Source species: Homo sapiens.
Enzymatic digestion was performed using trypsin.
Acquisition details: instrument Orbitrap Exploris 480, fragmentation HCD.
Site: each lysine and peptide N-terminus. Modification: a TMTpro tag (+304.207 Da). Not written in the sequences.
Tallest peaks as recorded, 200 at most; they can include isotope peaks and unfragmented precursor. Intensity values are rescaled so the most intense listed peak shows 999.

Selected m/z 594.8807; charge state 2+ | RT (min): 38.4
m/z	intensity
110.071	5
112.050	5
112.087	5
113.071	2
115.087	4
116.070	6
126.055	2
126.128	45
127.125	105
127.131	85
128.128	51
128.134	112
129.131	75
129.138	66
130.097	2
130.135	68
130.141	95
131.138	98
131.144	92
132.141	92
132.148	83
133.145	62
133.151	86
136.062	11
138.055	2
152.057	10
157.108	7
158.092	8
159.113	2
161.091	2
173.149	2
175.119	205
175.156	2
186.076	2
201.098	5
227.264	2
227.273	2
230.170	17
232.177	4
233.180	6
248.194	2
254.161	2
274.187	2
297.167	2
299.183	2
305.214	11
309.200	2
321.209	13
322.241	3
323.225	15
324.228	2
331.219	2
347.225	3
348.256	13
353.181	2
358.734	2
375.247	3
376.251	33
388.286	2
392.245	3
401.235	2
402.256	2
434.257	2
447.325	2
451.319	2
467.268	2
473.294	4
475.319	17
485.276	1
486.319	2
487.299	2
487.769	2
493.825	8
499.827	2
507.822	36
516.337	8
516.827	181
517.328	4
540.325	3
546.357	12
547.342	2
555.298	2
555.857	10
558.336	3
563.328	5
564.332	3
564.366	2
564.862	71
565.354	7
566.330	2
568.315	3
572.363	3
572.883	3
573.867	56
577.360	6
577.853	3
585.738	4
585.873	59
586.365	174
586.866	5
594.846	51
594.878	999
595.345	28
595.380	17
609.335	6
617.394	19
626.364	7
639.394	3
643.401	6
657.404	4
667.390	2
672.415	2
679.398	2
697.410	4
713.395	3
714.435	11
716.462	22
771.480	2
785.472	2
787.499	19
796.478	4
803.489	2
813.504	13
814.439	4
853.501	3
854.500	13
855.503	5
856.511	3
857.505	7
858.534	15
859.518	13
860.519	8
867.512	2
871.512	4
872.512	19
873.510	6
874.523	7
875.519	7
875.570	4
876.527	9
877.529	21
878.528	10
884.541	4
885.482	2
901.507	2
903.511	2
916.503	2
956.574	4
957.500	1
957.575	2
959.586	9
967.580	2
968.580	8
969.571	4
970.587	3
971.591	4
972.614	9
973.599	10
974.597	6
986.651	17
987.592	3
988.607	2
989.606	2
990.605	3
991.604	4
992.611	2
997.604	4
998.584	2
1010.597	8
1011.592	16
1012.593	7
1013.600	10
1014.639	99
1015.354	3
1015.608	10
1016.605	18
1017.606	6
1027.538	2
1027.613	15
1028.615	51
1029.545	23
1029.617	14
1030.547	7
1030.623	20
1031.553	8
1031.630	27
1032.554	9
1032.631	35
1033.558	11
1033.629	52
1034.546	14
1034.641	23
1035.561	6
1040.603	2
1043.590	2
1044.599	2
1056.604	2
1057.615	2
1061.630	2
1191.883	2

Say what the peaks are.
175.119 is y1, 331.219 is y2, 402.256 is y3, 473.294 is y4, 572.363 is y5, 643.401 is y6, 714.435 is y7, 813.504 is y8, 376.251 is b1, 475.319 is b2, 546.357 is b3, 617.394 is b4, 716.462 is b5, 787.499 is b6, 858.534 is b7, 1014.639 is b8, 507.822 is b8²⁺, 157.108 is y1-H2O, 158.092 is y1-NH3, 697.410 is y7-NH3, 796.478 is y8-NH3, 997.604 is b8-NH3, 348.256 is a1, 447.325 is a2, 585.873 is precursor-H2O²⁺, 586.365 is precursor-NH3²⁺, 594.878 is precursor²⁺, 299.183 is AAR internal, 112.087 is immonium R-NH3, 305.214 is whole tag, 126.128 is reporter, 127.125 is reporter, 127.131 is reporter, 128.128 is reporter, 128.134 is reporter, 129.131 is reporter, 129.138 is reporter, 130.135 is reporter, 130.141 is reporter, 131.138 is reporter, 131.144 is reporter, 132.141 is reporter, 132.148 is reporter, 133.145 is reporter, 133.151 is reporter, 586.866 is precursor-NH3²⁺+i, 595.380 is precursor²⁺+i

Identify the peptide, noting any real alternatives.
AVAAVAARR
Certainty: confident